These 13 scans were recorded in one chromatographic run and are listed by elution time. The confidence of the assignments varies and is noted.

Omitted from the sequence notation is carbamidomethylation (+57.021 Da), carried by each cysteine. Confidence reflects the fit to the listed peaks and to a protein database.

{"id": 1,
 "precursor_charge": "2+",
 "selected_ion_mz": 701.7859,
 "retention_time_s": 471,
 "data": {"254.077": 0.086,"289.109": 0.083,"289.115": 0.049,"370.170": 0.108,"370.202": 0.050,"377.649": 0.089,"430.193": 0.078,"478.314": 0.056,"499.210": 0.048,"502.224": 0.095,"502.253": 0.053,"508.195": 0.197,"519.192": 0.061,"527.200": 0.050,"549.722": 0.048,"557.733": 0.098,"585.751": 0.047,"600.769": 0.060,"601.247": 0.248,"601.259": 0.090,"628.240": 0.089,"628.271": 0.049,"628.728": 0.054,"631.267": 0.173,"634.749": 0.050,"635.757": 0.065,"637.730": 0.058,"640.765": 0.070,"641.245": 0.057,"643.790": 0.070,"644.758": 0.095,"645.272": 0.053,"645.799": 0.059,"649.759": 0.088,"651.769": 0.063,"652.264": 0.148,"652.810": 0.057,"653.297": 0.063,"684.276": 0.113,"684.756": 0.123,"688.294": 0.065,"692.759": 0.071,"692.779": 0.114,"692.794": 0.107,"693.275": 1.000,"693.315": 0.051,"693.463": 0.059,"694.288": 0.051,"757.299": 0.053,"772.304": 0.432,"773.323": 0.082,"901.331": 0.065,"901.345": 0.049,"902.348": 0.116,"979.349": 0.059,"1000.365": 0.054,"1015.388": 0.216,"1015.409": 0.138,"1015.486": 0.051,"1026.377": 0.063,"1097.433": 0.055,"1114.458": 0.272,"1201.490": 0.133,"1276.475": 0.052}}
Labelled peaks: 527.200 (y3+), 628.240 (y4+), 772.304 (y6+), 901.345 (y7+), 1015.388 (y8+), 508.195 (y8++), 1114.458 (y9+), 557.733 (y9++), 1201.490 (y10+), 601.247 (y10++), 644.758 (y11++), 289.115 (b3+), 502.224 (b5+), 631.267 (b6+), 688.294 (b7+), 628.728 (b11++), 377.649 (y6-H2O++), 1097.433 (y9-NH3+), 635.757 (y11-H2O++), 370.170 (b4-H2O+), 692.779 (p-H2O++), 693.275 (p-NH3++), 430.193 (internal SVNE)
Best match: NSSVNEGSTY(ph)HK, probability 0.99
Calculated mass: 1401.5562 Da
Observed mass: 1401.557 Da

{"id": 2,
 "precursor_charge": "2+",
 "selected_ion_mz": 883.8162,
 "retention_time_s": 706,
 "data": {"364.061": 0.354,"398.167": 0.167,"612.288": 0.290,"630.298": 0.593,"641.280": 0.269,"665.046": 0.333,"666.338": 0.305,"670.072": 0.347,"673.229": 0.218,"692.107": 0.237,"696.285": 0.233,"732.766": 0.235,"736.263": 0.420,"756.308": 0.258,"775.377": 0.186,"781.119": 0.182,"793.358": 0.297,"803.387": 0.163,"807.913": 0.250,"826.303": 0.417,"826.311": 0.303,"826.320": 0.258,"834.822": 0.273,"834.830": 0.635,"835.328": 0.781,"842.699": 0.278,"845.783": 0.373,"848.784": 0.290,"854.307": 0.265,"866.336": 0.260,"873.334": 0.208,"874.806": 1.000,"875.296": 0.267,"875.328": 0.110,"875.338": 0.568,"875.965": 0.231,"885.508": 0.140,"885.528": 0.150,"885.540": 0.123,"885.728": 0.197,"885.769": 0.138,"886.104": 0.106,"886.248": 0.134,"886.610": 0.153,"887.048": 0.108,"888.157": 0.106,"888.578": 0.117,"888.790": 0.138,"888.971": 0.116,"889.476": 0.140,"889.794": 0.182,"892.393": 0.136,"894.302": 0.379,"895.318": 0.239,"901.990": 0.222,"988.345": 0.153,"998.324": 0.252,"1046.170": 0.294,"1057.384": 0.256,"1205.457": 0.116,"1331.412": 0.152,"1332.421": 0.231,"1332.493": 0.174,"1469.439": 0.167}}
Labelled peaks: 630.298 (y6+), 873.334 (y7+), 988.345 (y8+), 826.303 (y12++), 894.302 (b6+), 1331.412 (b9+), 612.288 (y6-H2O+), 834.822 (p-H3PO4++), 874.806 (p-H2O++), 875.296 (p-NH3++), 1332.421 (b9+ M+1)
Best match: DY(ph)TYRDY(ph)GHSSSR, probability 0.50 / DYTY(ph)RDY(ph)GHSSSR, probability 0.35 / DYT(ph)YRDY(ph)GHSSSR, probability 0.05
Too few site-determining ions to place the modification firmly.
Observed mass: 1765.618 Da

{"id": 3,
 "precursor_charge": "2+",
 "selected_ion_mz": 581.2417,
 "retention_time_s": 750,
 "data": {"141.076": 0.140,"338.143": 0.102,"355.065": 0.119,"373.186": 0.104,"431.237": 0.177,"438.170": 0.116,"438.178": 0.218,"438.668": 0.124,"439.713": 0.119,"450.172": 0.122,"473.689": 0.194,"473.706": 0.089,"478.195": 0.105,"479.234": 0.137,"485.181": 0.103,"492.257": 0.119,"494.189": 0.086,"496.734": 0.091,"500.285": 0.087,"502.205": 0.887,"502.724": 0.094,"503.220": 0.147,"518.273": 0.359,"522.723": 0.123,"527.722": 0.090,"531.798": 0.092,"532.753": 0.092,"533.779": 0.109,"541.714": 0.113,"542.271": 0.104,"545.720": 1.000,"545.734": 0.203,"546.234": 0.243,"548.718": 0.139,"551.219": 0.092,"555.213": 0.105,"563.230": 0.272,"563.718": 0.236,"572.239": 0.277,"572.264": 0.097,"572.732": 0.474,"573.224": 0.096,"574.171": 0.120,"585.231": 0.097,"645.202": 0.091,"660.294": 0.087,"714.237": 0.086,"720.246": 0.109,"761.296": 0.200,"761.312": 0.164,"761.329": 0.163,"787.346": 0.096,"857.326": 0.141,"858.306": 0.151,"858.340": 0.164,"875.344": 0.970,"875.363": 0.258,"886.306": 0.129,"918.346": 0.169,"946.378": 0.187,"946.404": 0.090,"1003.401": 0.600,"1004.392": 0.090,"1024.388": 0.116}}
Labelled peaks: 431.237 (y3+), 518.273 (y4+), 761.296 (y5+), 875.344 (y6+), 438.178 (y6++), 946.378 (y7+), 473.689 (y7++), 1003.401 (y8+), 502.205 (y8++), 545.720 (y9++), 857.326 (y6-H2O+), 858.306 (y6-NH3+), 572.239 (p-H2O++), 572.732 (p-NH3++)
Best match: ASGANY(ph)SFHK, probability 0.99
Calculated mass: 1160.4652 Da
Observed mass: 1160.469 Da

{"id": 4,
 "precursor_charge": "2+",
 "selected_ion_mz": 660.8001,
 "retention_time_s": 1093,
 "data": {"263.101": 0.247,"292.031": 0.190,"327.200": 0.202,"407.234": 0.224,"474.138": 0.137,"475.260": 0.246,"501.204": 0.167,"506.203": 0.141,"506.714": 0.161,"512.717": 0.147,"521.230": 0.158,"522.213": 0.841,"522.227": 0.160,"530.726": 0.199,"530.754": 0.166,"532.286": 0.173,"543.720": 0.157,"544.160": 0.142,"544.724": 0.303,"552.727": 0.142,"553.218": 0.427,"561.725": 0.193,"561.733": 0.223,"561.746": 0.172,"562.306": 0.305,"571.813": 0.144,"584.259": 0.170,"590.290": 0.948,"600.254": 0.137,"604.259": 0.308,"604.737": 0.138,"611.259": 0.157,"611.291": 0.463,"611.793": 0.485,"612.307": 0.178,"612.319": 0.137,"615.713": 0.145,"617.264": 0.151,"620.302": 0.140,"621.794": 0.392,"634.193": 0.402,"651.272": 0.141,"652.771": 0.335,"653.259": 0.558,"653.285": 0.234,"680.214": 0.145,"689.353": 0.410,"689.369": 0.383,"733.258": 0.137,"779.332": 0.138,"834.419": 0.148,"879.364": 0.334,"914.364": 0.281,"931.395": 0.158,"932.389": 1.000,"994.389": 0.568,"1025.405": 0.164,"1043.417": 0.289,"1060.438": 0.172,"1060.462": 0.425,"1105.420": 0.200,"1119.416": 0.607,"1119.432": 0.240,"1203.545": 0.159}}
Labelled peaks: 407.234 (y3+), 879.364 (y6+), 994.389 (y7+), 561.733 (y8++), 611.259 (y9++), 327.200 (b3+), 914.364 (b7+), 1105.420 (y8-NH3+), 552.727 (y8-H2O++), 553.218 (y8-NH3++)
Best match: VVQDTY(ph)QIM(ox)K, probability 0.95
Calculated mass: 1319.5833 Da
Observed mass: 1319.586 Da

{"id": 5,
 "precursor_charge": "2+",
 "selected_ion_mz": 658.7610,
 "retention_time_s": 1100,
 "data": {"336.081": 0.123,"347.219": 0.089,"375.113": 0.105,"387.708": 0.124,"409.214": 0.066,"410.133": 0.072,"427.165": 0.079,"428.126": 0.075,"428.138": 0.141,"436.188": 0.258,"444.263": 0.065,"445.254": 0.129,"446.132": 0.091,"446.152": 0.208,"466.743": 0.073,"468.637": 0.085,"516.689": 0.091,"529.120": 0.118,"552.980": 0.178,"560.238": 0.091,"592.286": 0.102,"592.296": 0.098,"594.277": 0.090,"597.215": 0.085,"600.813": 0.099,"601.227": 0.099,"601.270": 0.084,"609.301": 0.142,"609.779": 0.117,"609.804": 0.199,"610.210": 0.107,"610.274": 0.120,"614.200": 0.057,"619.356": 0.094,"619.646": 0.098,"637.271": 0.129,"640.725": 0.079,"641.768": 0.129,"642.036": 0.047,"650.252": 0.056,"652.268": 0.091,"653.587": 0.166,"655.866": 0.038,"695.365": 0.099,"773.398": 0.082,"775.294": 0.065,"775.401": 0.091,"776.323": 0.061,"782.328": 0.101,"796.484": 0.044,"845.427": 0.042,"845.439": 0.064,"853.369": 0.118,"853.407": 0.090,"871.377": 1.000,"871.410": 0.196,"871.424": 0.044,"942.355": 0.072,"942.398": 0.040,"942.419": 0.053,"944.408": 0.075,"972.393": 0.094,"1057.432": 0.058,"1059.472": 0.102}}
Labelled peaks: 871.377 (y7+), 436.188 (y7++), 942.398 (y8+), 1057.432 (y9+), 375.113 (b4+), 446.152 (b5+), 853.369 (y7-H2O+), 428.138 (b5-H2O+), 609.779 (p-H3PO4++), 650.252 (p-NH3++)
Best match: GSDDAPY(ph)SPTAR, probability 0.60 / GSDDAPYS(ph)PTAR, probability 0.30
Too few site-determining ions to place the modification firmly.
Observed mass: 1315.507 Da

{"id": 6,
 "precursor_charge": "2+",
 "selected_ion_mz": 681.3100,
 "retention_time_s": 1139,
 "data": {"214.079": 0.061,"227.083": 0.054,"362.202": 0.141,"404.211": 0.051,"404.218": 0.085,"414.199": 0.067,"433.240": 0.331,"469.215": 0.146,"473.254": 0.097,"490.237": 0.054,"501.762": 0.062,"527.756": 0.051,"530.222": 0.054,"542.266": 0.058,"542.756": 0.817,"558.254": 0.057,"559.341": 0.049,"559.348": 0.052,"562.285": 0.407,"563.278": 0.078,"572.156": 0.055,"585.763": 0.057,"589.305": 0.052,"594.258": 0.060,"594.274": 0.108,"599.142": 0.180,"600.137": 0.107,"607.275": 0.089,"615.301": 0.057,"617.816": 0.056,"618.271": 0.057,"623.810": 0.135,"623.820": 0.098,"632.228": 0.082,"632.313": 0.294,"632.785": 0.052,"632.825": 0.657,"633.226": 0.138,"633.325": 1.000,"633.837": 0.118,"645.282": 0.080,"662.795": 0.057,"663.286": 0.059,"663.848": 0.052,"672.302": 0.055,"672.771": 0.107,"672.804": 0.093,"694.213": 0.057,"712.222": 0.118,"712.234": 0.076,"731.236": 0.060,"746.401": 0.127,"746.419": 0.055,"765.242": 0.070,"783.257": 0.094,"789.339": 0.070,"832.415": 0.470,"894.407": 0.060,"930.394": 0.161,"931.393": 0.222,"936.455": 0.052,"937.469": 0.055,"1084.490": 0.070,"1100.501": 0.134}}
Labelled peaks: 362.202 (y3+), 930.394 (y9+), 1100.501 (y11+), 594.274 (y12++), 832.415 (y9-H3PO4+), 473.254 (y10-H3PO4++), 501.762 (y11-H3PO4++), 585.763 (y12-NH3++), 414.199 (b5-H2O+), 558.254 (b7-H3PO4+), 645.282 (b8-H3PO4+), 789.339 (b10-H3PO4+), 632.313 (p-H3PO4++), 672.302 (p-H2O++)
Best match: SSSGLGS(ph)SGSLSQK, probability 0.40 / SSSGLGSS(ph)GSLSQK, probability 0.25 / SSSGLGSSGS(ph)LSQK, probability 0.20
Too few site-determining ions to place the modification firmly.
Observed mass: 1360.605 Da

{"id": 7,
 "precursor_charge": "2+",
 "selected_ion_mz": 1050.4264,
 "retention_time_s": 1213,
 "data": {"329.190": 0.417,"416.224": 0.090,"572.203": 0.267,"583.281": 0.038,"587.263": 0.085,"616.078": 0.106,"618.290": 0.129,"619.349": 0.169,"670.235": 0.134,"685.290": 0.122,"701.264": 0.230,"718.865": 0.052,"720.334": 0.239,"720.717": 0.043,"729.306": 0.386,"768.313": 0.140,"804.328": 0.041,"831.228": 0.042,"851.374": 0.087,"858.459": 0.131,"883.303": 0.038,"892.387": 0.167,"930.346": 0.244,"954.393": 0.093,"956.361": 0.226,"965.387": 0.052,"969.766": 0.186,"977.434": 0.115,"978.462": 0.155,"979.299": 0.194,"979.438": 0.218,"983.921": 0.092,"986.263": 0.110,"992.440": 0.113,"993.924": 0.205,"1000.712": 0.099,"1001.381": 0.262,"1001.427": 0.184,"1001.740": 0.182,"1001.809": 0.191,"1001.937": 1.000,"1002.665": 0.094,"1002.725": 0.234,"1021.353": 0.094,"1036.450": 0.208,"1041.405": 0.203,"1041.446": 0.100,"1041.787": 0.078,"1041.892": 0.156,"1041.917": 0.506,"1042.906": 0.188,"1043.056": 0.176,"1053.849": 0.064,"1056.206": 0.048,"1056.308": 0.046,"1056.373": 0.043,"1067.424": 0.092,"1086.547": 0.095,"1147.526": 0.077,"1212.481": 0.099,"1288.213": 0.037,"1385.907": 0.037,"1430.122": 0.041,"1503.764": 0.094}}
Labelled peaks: 329.190 (y3+), 416.224 (y4+), 618.290 (y6+), 977.434 (y9+), 1147.526 (y11+), 965.387 (y18++), 729.306 (b7+), 956.361 (y18-H2O++), 768.313 (b8-H2O+), 1001.427 (p-H3PO4++), 1041.405 (p-H2O++), 1041.917 (p-NH3++)
Best match: AVAEEDNGS(ph)IGEETDSSPGR, probability 0.90
Calculated mass: 2098.8328 Da
Observed mass: 2098.838 Da

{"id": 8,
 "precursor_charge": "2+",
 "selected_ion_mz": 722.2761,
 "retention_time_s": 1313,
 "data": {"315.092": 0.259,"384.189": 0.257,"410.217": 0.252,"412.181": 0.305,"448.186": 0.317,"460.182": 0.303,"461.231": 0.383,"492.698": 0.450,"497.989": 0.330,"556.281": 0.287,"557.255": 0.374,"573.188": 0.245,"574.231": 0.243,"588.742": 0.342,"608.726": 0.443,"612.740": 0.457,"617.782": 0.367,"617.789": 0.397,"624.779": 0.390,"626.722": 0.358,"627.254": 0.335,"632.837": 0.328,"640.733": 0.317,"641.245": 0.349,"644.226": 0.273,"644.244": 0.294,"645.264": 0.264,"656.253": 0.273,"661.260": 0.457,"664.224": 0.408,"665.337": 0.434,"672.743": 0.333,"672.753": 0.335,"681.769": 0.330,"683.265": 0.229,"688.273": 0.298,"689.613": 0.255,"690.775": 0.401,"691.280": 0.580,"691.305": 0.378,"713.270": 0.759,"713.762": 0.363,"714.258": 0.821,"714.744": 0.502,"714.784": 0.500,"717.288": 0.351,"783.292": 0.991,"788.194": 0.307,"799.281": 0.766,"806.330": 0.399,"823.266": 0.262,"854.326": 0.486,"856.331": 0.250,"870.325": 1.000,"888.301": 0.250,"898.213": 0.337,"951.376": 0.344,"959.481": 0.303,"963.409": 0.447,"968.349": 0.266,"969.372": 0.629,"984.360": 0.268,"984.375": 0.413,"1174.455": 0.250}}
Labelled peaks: 799.281 (y5+), 870.325 (y6+), 984.360 (y7+), 644.226 (y10++), 672.743 (y11++), 460.182 (b5+), 574.231 (b6+), 645.264 (b7+), 888.301 (b8+), 664.224 (y11-NH3++), 627.254 (b7-H2O+), 713.270 (p-H2O++), 713.762 (p-NH3++)
Best match: VGDGMNAY(ph)M(ox)AYR, probability 0.90 / VGDGMNAYM(ox)AY(ph)R, probability 0.10
Too few site-determining ions to place the modification firmly.
Calculated mass: 1442.5360 Da
Observed mass: 1442.538 Da

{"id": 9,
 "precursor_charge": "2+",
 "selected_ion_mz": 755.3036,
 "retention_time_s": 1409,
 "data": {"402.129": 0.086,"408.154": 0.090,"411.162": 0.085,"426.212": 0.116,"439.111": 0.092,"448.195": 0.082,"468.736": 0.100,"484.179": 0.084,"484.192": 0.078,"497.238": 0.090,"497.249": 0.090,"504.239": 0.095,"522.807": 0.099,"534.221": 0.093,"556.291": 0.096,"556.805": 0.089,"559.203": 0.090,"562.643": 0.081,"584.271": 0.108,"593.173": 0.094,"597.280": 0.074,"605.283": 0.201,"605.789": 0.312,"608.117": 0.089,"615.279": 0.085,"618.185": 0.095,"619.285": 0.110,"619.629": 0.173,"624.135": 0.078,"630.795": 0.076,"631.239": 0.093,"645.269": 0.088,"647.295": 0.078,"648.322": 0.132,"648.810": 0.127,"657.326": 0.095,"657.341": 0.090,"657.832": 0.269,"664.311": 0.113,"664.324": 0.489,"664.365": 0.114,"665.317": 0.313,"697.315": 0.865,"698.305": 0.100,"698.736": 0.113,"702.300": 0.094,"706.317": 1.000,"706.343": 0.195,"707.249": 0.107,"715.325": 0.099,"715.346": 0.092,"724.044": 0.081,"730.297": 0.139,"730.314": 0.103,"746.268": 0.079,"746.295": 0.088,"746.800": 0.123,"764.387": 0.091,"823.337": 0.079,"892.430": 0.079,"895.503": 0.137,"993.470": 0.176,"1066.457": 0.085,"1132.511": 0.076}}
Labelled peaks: 411.162 (y3+), 664.324 (y5+), 892.430 (y7+), 993.470 (y8+), 497.238 (y8++), 618.185 (b5+), 647.295 (y5-NH3+), 895.503 (y8-H3PO4+), 605.283 (y10-H3PO4++), 645.269 (y10-H2O++), 648.810 (y11-H3PO4++), 706.317 (p-H3PO4++), 746.295 (p-H2O++), 746.800 (p-NH3++)
Best match: DSS(ph)FTEVPRS(ph)PK, probability 0.75 / DS(ph)SFTEVPRS(ph)PK, probability 0.25
Too few site-determining ions to place the modification firmly.
Observed mass: 1508.593 Da

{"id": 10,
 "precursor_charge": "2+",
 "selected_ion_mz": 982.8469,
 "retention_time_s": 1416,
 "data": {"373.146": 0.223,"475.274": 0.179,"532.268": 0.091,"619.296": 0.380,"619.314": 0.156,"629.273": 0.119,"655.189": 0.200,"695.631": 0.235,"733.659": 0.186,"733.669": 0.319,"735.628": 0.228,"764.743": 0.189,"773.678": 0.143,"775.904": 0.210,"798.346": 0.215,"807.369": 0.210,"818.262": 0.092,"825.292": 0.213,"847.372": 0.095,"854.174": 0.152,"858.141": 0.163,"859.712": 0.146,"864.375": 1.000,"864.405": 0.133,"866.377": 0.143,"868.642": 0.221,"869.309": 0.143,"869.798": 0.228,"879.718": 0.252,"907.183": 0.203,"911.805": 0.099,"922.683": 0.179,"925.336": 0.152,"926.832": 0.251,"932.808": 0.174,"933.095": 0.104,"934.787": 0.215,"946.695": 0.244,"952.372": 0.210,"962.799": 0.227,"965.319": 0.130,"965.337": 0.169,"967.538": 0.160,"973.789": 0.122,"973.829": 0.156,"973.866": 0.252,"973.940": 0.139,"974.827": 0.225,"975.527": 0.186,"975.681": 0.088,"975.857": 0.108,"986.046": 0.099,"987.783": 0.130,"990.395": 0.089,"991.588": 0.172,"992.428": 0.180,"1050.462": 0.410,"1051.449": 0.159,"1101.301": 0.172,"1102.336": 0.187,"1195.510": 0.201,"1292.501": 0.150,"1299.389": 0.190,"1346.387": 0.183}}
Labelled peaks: 532.268 (y5+), 619.296 (y6+), 807.369 (y8+), 864.375 (y9+), 992.428 (y10+), 1292.501 (y12+), 825.292 (y15++), 373.146 (b6+), 1101.301 (b11+), 1346.387 (b14+), 655.189 (b8-H2O+), 973.829 (p-H2O++)
Best match: GGGGSGGY(ph)Y(ph)GQGGMSGGGWR, probability 0.50 / GGGGS(ph)GGYY(ph)GQGGMSGGGWR, probability 0.35 / GGGGS(ph)GGY(ph)YGQGGMSGGGWR, probability 0.05
Too few site-determining ions to place the modification firmly.
Observed mass: 1963.679 Da

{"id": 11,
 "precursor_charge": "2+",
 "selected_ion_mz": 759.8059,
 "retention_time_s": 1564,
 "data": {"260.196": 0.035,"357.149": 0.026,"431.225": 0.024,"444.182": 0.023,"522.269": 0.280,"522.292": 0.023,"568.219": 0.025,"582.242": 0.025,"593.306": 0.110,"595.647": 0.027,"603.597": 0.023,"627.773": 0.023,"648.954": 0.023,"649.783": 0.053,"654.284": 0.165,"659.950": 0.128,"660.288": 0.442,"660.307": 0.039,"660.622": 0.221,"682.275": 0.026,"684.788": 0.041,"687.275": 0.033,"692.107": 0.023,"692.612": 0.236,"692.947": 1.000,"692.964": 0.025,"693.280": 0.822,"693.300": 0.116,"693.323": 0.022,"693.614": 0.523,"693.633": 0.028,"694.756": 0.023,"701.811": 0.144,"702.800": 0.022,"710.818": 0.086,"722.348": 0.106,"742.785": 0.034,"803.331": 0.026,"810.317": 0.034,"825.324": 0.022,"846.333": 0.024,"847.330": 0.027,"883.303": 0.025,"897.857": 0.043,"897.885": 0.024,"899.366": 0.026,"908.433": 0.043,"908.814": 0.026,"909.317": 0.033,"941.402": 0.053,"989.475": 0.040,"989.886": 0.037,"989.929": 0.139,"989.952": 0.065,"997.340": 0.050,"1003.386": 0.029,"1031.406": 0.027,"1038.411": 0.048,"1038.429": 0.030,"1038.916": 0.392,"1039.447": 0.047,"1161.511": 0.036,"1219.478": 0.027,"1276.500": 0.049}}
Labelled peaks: 522.269 (y4+), 593.306 (y5+), 722.348 (y6+), 908.433 (y7+), 1219.478 (y10+), 1276.500 (y11+), 357.149 (b4+), 444.182 (b5+), 997.340 (b9+), 899.366 (b9-H3PO4+), 710.818 (p-H3PO4++)
Best match: NQGGSS(ph)WEAPYSR, probability 0.85 / NQGGS(ph)SWEAPYSR, probability 0.05
Too few site-determining ions to place the modification firmly.
Calculated mass: 1517.5936 Da
Observed mass: 1517.597 Da

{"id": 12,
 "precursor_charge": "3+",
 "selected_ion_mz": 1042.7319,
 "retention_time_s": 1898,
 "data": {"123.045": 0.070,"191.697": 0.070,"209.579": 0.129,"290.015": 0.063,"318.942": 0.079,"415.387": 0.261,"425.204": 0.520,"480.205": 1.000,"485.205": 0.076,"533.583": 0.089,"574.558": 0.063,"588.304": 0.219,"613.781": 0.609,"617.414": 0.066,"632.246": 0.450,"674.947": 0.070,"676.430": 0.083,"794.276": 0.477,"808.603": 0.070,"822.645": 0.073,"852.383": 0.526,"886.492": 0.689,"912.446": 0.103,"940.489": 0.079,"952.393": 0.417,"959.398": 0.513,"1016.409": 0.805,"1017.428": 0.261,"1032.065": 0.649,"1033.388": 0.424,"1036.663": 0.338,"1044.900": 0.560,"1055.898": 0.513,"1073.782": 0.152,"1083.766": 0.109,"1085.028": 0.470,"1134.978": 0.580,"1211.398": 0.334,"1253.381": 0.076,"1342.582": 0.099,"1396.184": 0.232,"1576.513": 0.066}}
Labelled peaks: 425.204 (y3+), 959.398 (y7+), 480.205 (y7++), 1016.409 (y8+), 613.781 (y10++), 632.246 (b7+)
Best match: GDSGVDTQNS(ph)EGNADEEDPLGPNCYYDK, probability 0.35 / GDS(ph)GVDTQNSEGNADEEDPLGPNCYYDK, probability 0.15 / GDSGVDT(ph)QNSEGNADEEDPLGPNCYYDK, probability 0.10
Too few site-determining ions to place the modification firmly.
Observed mass: 3125.174 Da

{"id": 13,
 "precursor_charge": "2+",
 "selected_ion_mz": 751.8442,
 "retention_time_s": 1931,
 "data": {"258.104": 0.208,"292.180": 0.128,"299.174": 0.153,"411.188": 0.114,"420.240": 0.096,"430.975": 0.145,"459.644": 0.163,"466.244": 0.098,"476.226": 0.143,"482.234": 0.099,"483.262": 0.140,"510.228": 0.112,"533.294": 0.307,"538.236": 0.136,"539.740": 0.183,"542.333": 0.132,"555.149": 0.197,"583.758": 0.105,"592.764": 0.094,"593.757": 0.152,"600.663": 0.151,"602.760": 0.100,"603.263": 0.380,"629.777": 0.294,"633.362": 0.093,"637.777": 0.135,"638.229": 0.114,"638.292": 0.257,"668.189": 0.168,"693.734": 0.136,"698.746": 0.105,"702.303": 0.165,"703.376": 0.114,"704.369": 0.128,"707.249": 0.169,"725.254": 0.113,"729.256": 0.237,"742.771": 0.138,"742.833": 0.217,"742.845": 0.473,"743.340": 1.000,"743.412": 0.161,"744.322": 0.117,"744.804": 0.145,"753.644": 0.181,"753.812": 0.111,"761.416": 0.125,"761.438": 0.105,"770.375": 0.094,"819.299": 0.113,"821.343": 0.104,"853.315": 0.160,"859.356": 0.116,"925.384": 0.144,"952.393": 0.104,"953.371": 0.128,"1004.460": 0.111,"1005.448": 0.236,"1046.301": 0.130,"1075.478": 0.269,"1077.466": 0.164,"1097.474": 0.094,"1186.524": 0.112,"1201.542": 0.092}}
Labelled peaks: 533.294 (y5+), 761.416 (y7+), 1075.478 (y9+), 538.236 (y9++), 602.760 (y10++), 299.174 (b3+), 1186.524 (y10-H2O+), 593.757 (y10-H2O++), 629.777 (y11-NH3++), 411.188 (b4-NH3+), 725.254 (b6-NH3+), 853.315 (b7-H2O+), 952.393 (b8-H2O+), 953.371 (b8-NH3+), 742.833 (p-H2O++), 743.340 (p-NH3++)
Best match: QVAEAY(ph)EVLSDAK, probability 0.90
Calculated mass: 1501.6702 Da
Observed mass: 1501.674 Da

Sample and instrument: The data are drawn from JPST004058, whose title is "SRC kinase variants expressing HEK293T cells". Organism: Homo sapiens. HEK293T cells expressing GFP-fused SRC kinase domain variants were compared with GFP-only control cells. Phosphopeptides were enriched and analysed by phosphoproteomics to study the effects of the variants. Sample conditions: strain: HEK293T; material: cell lysate; extract: TiO2 phosphopeptide enrichment. Peptides were produced with trypsin as the protease.